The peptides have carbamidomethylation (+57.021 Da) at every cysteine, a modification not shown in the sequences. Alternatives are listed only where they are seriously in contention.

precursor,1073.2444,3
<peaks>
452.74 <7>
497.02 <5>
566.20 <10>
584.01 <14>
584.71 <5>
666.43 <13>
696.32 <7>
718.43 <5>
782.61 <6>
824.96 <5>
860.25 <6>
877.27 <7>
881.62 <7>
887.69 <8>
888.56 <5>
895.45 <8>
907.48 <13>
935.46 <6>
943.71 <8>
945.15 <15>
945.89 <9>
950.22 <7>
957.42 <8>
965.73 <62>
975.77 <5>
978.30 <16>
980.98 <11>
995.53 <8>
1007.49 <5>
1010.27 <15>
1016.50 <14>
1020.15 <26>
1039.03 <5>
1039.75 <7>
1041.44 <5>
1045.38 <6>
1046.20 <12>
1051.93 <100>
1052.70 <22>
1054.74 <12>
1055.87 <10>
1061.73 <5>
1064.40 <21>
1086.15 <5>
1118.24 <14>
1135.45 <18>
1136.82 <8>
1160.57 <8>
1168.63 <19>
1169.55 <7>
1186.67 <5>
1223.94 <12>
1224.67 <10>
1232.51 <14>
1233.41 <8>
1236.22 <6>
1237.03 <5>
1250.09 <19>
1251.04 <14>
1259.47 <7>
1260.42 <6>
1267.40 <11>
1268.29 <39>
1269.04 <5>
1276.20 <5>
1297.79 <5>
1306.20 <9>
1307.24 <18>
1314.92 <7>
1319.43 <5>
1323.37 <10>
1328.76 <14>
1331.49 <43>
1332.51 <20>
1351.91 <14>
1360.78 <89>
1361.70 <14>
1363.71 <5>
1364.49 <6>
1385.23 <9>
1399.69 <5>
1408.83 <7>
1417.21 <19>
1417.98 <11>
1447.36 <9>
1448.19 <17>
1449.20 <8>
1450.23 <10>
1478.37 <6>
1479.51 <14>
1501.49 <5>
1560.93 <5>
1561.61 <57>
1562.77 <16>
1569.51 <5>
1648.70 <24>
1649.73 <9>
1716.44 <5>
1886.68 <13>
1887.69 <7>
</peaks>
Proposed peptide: GLDVIGQAQTGTGKTAAFGLPM(ox)LQKINTENK
ID confidence: 0.99
Theoretical neutral mass: 3216.6813 Da | Share of listed intensity explained: 32% | Bond coverage: 16 of 30 | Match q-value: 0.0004 | Protein match: DEAD-box ATP-dependent RNA helicase CshA (cshA, A0A2T5IF61) | Protein's organism: Trichococcus patagoniensis | Neutral mass: 3216.711 Da
Fragment ions: 666.43 b7-NH3 or y11++, 718.43 y6, 824.96 y14++, 887.69 b19++, 907.48 y26+++, 943.71 b28+++ or b20++, 957.42 y8-NH3, 978.30 y28+++, 1039.03 y19++, 1118.24 y21++, 1168.63 y22++, 1186.67 b24++, 1232.51 y23++, 1268.29 y24++, 1307.24 b26++, 1323.37 y25-H2O++, 1331.49 y11, 1351.91 y26-H2O++, 1360.78 y26++, 1364.49 b27++, 1417.21 y27++, 1479.51 b29++, 1648.70 y14, 1649.73 y14 13C

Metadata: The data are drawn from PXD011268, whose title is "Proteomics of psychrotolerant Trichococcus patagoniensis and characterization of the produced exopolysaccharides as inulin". This sample is of Trichococcus patagoniensis origin. The sample: strain: DSM 18806T; material: cells; treatment: growth at 0 °C; extract: French press lysate, in-gel tryptic digest; fraction: gel slice b. The proteins had been digested by trypsin. The peptide ions were fragmented by CID; the mass spectrometer was LTQ Orbitrap. Fragment tolerance: 0.5 m/z.